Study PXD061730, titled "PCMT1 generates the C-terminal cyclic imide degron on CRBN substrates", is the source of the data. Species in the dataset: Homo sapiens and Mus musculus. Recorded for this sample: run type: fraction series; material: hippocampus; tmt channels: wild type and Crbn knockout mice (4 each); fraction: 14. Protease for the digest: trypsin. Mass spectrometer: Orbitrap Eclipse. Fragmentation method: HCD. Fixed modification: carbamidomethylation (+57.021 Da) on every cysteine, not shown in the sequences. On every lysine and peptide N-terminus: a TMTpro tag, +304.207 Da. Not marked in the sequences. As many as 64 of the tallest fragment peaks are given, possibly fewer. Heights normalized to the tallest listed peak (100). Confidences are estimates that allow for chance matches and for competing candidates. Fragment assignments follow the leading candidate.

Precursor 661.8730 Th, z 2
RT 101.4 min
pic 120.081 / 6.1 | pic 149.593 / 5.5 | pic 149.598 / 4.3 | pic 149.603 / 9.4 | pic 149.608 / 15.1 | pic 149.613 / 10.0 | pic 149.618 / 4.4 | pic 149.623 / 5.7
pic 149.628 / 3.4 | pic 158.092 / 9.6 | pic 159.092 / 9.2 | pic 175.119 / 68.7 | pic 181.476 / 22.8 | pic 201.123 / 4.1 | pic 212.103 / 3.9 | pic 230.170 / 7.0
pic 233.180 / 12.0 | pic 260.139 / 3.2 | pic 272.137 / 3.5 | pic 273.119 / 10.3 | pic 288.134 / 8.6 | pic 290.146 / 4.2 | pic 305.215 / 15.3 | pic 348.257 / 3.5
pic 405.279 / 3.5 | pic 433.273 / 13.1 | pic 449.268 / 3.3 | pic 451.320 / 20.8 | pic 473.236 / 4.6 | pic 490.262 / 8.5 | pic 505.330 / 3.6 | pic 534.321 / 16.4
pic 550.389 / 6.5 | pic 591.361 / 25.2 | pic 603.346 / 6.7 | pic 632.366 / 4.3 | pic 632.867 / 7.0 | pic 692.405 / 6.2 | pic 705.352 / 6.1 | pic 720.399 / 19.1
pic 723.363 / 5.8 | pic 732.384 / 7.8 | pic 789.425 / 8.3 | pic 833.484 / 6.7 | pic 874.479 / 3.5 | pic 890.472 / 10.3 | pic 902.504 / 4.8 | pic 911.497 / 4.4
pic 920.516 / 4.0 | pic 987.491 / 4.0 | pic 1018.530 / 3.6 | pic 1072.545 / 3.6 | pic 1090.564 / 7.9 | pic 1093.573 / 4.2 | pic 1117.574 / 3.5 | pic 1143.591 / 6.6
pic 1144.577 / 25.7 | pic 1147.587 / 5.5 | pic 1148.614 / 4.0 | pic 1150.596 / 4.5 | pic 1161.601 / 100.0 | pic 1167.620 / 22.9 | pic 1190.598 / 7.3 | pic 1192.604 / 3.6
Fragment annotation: 175.119 -> y_1 | 720.399 -> b_3 | 534.321 -> b_2 | 305.215 -> whole tag | 433.273 -> b_1 | 273.119 -> y_2-NH3 | 890.472 -> y_7 | 158.092 -> y_1-NH3 | 159.092 -> immonium W | 490.262 -> y_4 | 789.425 -> y_6 | 833.484 -> b_4 | 603.346 -> y_5 | 692.405 -> a_3 | 902.504 -> b_5-H2O | 473.236 -> y_4-NH3 | 290.146 -> y_2 | 920.516 -> b_5 | 272.137 -> y_2-H2O | 405.279 -> a_1
Putative IDs:
#1 QTWISLDR (prob. 99%)
PTMs: only the fixed ones; Elemental formula: C53[13C]7H96N14[15N]2O17; Calculated mass: 1321.7315 Da; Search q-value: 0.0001; Taxon: Mus musculus; Observed mass: 1321.731 Da; Residues the ladder does not order: none